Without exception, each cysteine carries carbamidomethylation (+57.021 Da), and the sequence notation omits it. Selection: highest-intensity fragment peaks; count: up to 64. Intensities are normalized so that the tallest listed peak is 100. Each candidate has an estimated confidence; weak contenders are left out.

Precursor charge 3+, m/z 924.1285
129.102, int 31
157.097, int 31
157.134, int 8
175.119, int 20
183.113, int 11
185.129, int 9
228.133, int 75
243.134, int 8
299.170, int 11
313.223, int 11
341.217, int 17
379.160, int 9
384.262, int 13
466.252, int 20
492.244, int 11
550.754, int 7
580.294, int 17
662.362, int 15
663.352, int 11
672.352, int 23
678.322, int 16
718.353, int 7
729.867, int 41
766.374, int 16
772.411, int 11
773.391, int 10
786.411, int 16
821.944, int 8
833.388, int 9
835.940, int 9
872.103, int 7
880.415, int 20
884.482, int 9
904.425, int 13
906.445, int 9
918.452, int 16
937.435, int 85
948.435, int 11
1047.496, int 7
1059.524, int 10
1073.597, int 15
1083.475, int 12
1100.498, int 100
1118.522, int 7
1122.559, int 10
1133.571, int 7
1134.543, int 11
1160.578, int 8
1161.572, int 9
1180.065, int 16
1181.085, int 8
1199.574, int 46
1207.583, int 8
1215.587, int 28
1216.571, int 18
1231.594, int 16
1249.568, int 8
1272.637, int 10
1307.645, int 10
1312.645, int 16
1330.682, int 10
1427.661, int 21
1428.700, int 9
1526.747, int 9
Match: GVALADFNRDGKVDIVYGNWNGPHR, 0.99
Mods: none
Molecular formula: C123H184N38O36
Calculated monoisotopic mass: 2769.3735 Da
Precursor error: -3.6 ppm
Bonds covered: 17 of 24
Protein's organism: Homo sapiens
Stretches of unproven order: G1-V2, F7-D10, G11-K12, G22-H24
Peak assignments: 175.119 is y1, 466.252 is y4, 580.294 is y5, 766.374 is y6, 880.415 is y7, 937.435 is y8, 1100.498 is y9, 550.754 is y9^2, 1199.574 is y10, 1312.645 is y11, 1427.661 is y12, 1526.747 is y13, 1122.559 is y19^2, 1180.065 is y20^2, 1215.587 is y21^2, 1307.645 is y23^2, 872.103 is y23^3, 157.097 is b2, 228.133 is b3, 341.217 is b4, 1059.524 is b10, 672.352 is b13^2, 729.867 is b14^2, 786.411 is b15^2, 835.940 is b16^2, 1083.475 is y9-NH3, 663.352 is b13-H2O^2, 129.102 is a2, 313.223 is a4, 918.452 is prec-NH3^3, 157.134 is internal AL-CO, 185.129 is internal AL

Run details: Sample from Homo sapiens. The digestion used trypsin. Note that fragmentation was by HCD.